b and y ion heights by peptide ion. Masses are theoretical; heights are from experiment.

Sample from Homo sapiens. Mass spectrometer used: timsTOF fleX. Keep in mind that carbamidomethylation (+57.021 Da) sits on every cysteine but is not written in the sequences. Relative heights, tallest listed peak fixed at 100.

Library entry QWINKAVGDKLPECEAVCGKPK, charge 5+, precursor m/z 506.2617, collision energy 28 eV
589.313		100 y5+
759.418		54 y7+
688.381		53 y6+
295.160		46 y5++
969.991		45 b17++
758.387		43 y13++
429.282		37 y4+
380.213		35 y7++
888.461		31 y8+
741.404		30 b6+
372.261		28 y3+
637.797		27 y11++
740.401		26 b13++
524.749		25 y9++
815.900		23 y14++
844.411		23 y15++
670.367		19 b5+
428.229		18 b3+
897.494		17 b8+
1048.491		15 y9+
694.339		12 y12++
244.166		8 y2+
589.271		8 y10++

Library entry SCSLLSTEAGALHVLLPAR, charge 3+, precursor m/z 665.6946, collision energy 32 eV
623.867		100 y12++
774.449		96 y15++
343.209		83 y3+
874.507		72 y17++
674.391		53 y13++
495.316		53 y9++
561.270		51 b5+
717.907		50 y14++
749.350		39 b7+
248.070		37 b2+
830.991		37 y16++
918.588		36 y8+
668.445		35 y6+
648.302		35 b6+
448.186		34 b4+
523.827		34 y10++
805.504		33 y7+
456.293		31 y4+
569.377		28 y5+
335.102		27 b3+
403.256		24 y7++

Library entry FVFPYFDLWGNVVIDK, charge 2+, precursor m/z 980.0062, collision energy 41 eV
394.213		100 b3+
491.265		86 b4+
916.424		82 b7+
744.425		79 y7+
930.504		78 y8+
1305.684		68 y11+
474.292		58 y4+
687.404		56 y6+
1565.800		56 y13+
1043.588		51 y9+
801.397		31 b6+
1158.615		17 y10+
1029.508		13 b8+

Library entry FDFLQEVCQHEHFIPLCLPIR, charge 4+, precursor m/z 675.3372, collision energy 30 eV
434.757		100 y7++
868.507		71 y7+
658.370		57 y5+
1020.985		52 b16++
915.917		51 b14++
633.363		50 y10++
766.414		44 y12++
564.834		43 y9++
785.841		43 b12++
385.256		41 y3+
410.171		40 b3+
910.458		38 y14++
263.103		37 b2+
959.993		36 y15++
771.455		34 y6+
498.340		32 y4+
1088.543		31 y17++
859.375		27 b13++
964.443		27 b15++
780.356		26 b6+
651.314		24 b5+
830.443		23 y13++
523.255		22 b4+
1024.514		21 y16++
1128.660		21 y9+
879.425		20 b7+
1145.085		19 y18++

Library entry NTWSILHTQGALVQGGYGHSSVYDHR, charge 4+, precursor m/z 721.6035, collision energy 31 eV
711.380		100 b13++
731.827		85 y13++
605.304		76 b11++
667.797		76 y12++
837.903		72 y15++
312.178		68 y2+
775.410		68 b14++
832.431		60 b16++
1016.485		52 y19++
901.932		47 y17++
776.369		33 y6+
1057.481		27 y9+
781.361		24 y14++
1220.544		12 y10+

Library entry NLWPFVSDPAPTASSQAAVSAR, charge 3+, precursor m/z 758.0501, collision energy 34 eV
573.299		100 y12++
929.968		61 y19++
657.344		55 y14++
714.857		48 y15++
574.331		45 y6+
432.257		39 y4+
789.421		37 y8+
658.335		36 b5+
503.294		35 y5+
947.490		29 y10+
1145.591		26 y12+
758.374		25 y16++
414.214		23 b3+
1023.008		22 y20++
844.435		17 b7+
333.188		16 y3+
757.403		16 b6+
702.389		16 y7+
1048.538		16 y11+
959.462		13 b8+
1396.690		11 b13+
1127.552		11 b10+
876.453		10 y9+

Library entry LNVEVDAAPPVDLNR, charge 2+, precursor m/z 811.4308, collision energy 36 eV
810.447		100 y7+
812.415		40 b8+
555.314		29 b5+
456.245		26 b4+
881.484		24 y8+
1067.548		16 y10+
741.378		16 b7+
670.341		13 b6+
327.203		10 b3+
1166.616		9 y11+
517.273		8 y4+
952.521		8 y9+
402.246		7 y3+
909.468		6 b9+
1105.589		5 b11+
1295.659		5 y12+
289.162		4 y2+
1394.727		3 y13+
713.394		3 y6+
228.134		2 b2+
616.341		2 y5+
1333.700		1 b13+
1220.616		1 b12+

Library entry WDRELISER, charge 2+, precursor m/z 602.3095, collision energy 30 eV
1029.500		100 b8+
587.257		92 b4+
813.425		82 b6+
504.278		77 y4+
458.215		66 b3+
746.404		54 y6+
900.457		54 b7+
700.341		47 b5+
391.194		46 y3+
617.362		42 y5+
302.114		31 b2+

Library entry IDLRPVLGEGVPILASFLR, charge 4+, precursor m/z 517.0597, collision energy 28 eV
522.303		100 y4+
593.341		68 y5+
347.716		55 b6++
694.425		55 b6+
623.861		54 b12++
435.271		49 y3+
497.290		49 b9++
525.801		39 b10++
575.335		38 b11++
595.356		35 b5+
1050.594		35 b10+
916.561		33 y8+
772.464		28 b15++
864.530		28 b8+
807.509		26 b7+
706.425		25 y6+
819.509		23 y7+
993.573		19 b9+
1149.663		12 b11+
498.303		5 b4+

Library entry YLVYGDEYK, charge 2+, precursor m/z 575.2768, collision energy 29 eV
774.330		100 y6+
873.399		88 y7+
277.155		52 b2+
596.308		46 b5+
539.286		41 b4+
310.176		36 y2+
711.335		30 b6+
376.223		20 b3+
439.219		20 y3+
611.267		15 y5+
986.483		14 y8+

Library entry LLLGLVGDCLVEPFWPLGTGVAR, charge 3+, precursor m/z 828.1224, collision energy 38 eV
770.452		100 y8+
385.730		32 y8++
478.769		31 y9++
600.830		28 y11++
673.399		27 y7+
560.315		26 y6+
246.156		24 y2+
402.246		24 y4+
665.351		24 y12++
771.427		24 y14++
956.531		22 y9+
987.001		20 y18++
510.365		18 b5+
1282.708		16 b12+
1054.597		16 b10+
666.455		15 b7+
397.281		14 b4+
340.259		14 b3+
1200.652		13 y11+
941.512		11 b9+
1526.829		11 b14+
1103.600		9 y10+
1153.665		6 b11+
1329.695		3 y12+
503.294		2 y5+
609.433		2 b6+

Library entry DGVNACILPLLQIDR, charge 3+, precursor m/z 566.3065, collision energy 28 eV
427.758		100 y7++
854.509		69 y7+
757.457		66 y6+
403.230		64 y3+
730.319		48 b7+
531.289		45 y4+
617.235		39 b6+
843.403		39 b8+
644.373		37 y5+
386.167		36 b4+
1053.540		29 b10+
457.204		28 b5+
940.456		14 b9+

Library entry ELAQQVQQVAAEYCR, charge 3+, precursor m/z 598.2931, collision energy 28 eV
698.293		100 y5+
769.330		100 y6+
925.474		70 b8+
434.703		46 y7++
498.213		45 y3+
996.457		44 y8+
676.325		39 y11++
335.150		36 y2+
570.288		33 b5+
243.134		30 b2+
740.354		30 y12++
797.415		27 b7+
669.357		23 b6+
314.171		22 b3+
868.398		18 y7+
1024.542		18 b9+
627.255		14 y4+
442.230		4 b4+
1124.515		4 y9+